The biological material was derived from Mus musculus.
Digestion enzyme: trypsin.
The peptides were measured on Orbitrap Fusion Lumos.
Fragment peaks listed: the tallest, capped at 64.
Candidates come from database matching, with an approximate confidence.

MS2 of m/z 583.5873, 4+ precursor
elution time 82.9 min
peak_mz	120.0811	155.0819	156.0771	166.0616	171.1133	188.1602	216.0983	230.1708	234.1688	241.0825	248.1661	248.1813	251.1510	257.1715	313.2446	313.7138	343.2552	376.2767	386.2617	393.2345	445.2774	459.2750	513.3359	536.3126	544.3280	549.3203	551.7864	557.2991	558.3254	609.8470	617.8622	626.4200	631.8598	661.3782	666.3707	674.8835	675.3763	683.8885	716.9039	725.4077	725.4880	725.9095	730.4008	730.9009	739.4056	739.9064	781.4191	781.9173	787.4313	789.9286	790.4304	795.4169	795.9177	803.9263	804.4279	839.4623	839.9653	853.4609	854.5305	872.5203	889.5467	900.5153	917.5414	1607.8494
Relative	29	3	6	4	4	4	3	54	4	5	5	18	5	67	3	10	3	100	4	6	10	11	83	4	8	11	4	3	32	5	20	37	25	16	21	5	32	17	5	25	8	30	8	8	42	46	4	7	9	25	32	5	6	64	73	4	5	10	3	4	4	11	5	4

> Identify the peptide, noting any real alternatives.
[+229.1629]-YTRPGLPTFSQEVLHK[+229.1629] (99%)

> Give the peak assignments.
y(1) (376.2767), y(2) (513.3359), b(12)²⁺+i (804.4279), y(2)²⁺ (257.1715), b(12)²⁺ (803.9263), tag ion (230.1708), b(11)²⁺+i (739.9064), b(11)²⁺ (739.4056), y(3) (626.4200), b(10)²⁺ (675.3763), b(8)²⁺ (558.3254), imm(F) (120.0811), b(9)²⁺ (631.8598), b(10)-H2O²⁺ (666.3707), b(6)²⁺ (459.2750), b(6)-NH3 (900.5153), b(8)-H2O²⁺ (549.3203), y(3)²⁺ (313.7138), b(13)²⁺ (853.4609), b(5)-NH3 (787.4313), y(4) (725.4880), b(1) (393.2345), b(12)-NH3²⁺+i (795.9177), int. LH (251.1510), b(6) (917.5414), b(12)-NH3²⁺ (795.4169), a(6) (889.5467), int. GL (171.1133), int. SQ (216.0983), y(5) (854.5305), int. PG (155.0819)

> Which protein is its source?
Zinc finger protein 512 (Znf512, Q69Z99), residues 382 to 397; the same sequence is also encoded elsewhere (other genes: 1).

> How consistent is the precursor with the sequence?
The m/z calculates to 583.5861, so the error is +2.1 ppm.

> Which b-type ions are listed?
b1, b6, b8, b9, b10, b11, b12 and b13.